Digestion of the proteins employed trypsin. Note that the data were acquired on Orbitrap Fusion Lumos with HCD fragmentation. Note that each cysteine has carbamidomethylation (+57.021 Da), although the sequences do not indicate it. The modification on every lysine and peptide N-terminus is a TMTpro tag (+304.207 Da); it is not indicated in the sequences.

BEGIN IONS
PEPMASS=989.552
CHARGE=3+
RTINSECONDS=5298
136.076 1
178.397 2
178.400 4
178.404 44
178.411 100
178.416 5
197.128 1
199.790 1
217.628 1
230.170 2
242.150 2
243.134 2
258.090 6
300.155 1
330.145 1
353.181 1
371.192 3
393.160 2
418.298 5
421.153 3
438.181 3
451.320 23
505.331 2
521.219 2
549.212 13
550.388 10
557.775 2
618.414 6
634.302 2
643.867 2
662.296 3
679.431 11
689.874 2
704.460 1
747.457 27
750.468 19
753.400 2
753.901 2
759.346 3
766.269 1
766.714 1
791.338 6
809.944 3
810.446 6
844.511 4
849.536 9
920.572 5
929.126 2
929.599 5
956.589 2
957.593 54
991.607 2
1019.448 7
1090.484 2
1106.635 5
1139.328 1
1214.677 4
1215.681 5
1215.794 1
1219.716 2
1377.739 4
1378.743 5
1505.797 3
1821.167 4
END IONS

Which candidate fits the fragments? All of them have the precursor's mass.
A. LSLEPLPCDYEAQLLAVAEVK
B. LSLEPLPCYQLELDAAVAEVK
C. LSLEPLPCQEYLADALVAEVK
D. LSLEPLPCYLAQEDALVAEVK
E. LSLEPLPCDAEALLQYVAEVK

LSLEPLPCYQLELDAAVAEVK, candidate B. Matched b and y fragment ions: 13 for A, 18 for B, 13 for C, 13 for D and 12 for E.

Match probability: 0.99
Matched peaks: [(136.08, "immonium Y"), (242.15, "internal QL"), (243.13, "internal LE"), (258.09, "internal PC"), (300.16, "internal LDA"), (353.18, "internal QLE-18"), (371.19, "internal QLE"), (418.30, "b1"), (421.15, "internal PCY"), (451.32, "y1"), (505.33, "b2"), (549.21, "internal PCYQ"), (550.39, "y2"), (618.41, "b3"), (662.30, "internal PCYQL"), (679.43, "y3"), (747.46, "b4"), (750.47, "y4"), (759.35, "internal PLPCYQ"), (791.34, "internal PCYQLE"), (844.51, "b5"), (849.54, "y5"), (920.57, "y6"), (929.60, "a6"), (957.59, "b6"), (991.61, "y7"), (1106.64, "y8"), (1214.68, "b8"), (1215.68, "b8 M+1"), (1219.72, "y9"), (1377.74, "b9"), (1378.74, "b9 M+1"), (1505.80, "b10")]